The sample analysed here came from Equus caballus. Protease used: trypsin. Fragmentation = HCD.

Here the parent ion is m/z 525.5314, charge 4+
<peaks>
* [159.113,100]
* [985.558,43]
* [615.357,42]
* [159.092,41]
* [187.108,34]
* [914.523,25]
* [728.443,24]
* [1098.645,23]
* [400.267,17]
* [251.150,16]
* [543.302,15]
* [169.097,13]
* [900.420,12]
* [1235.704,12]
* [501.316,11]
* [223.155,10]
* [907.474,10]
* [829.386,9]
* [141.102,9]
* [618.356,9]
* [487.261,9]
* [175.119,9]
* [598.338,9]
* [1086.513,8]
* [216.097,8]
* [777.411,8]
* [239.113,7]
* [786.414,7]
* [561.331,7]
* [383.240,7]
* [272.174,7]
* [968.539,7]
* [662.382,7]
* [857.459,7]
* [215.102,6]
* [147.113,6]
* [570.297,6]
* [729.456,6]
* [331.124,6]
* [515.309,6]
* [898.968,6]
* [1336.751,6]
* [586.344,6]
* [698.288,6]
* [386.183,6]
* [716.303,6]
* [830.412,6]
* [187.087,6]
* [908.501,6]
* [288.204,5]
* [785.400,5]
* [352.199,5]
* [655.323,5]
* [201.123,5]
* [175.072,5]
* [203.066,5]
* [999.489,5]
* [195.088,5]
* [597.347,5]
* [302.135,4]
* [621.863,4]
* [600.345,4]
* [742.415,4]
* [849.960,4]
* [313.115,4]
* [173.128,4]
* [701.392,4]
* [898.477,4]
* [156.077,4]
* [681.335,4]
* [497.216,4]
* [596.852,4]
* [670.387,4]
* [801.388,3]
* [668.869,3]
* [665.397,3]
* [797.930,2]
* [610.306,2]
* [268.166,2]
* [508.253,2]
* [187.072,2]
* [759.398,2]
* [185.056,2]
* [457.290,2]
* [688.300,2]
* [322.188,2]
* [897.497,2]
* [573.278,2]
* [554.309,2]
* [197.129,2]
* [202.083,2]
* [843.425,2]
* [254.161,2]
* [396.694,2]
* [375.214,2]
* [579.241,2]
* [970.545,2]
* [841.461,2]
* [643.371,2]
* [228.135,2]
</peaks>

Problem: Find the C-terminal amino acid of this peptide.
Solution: Lysine [K].

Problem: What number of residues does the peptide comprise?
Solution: Residues: 18.

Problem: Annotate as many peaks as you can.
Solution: {"y1": 147.11, "W immonium": 159.09, "a2": 159.11, "b2-18": 169.10, "internal-DS-28": 175.07, "internal-DS-18": 185.06, "b2": 187.11, "internal-DS": 203.07, "internal-VD": 215.10, "internal-SQ": 216.10, "internal-HL-28": 223.16, "internal-IN": 228.14, "internal-TH": 239.11, "internal-HL": 251.15, "internal-PR": 254.16, "b3-18": 268.17, "internal-SVD": 302.14, "internal-DSQ-18": 313.12, "internal-HLA": 322.19, "internal-DSQ": 331.12, "internal-THL": 352.20, "y3-17": 383.24, "internal-FTH": 386.18, "y3": 400.27, "y4": 501.32, "y5-18": 597.35, "y5-17": 598.34, "y5": 615.36, "y10^2": 618.36, "y6": 728.44, "y12^2": 742.42, "y13-17^2": 797.93, "y14^2": 849.96, "y7-17": 897.50, "y15^2": 907.47, "y7": 914.52, "y8-17": 968.54, "y8": 985.56, "y9": 1098.65, "y10": 1235.70, "y11": 1336.75}

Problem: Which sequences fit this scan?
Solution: VSVDSQFTHLAWINTPRK, 99%